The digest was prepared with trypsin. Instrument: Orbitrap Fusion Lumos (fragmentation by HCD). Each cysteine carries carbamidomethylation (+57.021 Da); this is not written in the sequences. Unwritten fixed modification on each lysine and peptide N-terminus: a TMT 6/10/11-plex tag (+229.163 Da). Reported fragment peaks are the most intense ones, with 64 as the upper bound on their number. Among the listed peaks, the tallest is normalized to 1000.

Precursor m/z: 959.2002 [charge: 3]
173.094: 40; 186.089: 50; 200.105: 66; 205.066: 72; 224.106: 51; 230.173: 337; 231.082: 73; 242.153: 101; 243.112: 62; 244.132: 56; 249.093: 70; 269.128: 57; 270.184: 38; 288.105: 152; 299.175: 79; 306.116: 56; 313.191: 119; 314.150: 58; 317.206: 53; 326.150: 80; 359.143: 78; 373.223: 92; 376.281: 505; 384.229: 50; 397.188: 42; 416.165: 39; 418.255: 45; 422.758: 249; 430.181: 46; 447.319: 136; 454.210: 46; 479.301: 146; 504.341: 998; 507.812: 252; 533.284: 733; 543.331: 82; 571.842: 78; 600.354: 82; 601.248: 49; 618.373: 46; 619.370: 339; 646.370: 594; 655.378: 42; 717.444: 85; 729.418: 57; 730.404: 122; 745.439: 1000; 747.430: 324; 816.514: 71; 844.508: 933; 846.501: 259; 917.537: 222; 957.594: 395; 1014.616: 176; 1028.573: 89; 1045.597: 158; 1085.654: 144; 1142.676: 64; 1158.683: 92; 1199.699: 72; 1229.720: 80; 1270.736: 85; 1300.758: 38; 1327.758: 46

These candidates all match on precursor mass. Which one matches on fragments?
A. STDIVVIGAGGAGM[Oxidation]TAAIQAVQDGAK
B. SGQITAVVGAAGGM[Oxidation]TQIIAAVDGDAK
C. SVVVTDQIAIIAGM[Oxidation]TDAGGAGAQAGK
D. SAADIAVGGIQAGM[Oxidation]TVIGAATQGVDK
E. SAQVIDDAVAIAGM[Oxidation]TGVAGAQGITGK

A

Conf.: 99%
Peak annotations:
173.09,int. TA
186.09,int. GAG
200.11,int. QA
205.07,int. GM[Oxidation]
230.17,tag ion
231.08,int. M[Oxidation]T-H2O
242.15,int. IQ
243.11,int. GAGG
244.13,int. TAA
249.09,int. M[Oxidation]T
270.18,int. VIG
288.11,int. GM[Oxidation]T-H2O
299.18,int. QAV
306.12,int. GM[Oxidation]T
313.19,int. AIQ
317.21,b1+
376.28,y1+
384.23,int. AAIQ
418.26,b2+
447.32,y2+
504.34,y3+
533.28,b3+
618.37,a4+
619.37,y4+
646.37,b4+
717.44,a5+
729.42,y5-H2O+
730.40,y5-NH3+
745.44,b5+
747.43,y5+
816.51,a6+
844.51,b6+
846.50,y6+
917.54,y7+
957.59,b7+
1014.62,b8+
1028.57,y8-NH3+
1045.60,y8+
1085.65,b9+
1142.68,b10+
1158.68,y9+
1199.70,b11+
1229.72,y10+
1270.74,b12+
1300.76,y11+
1327.76,b13+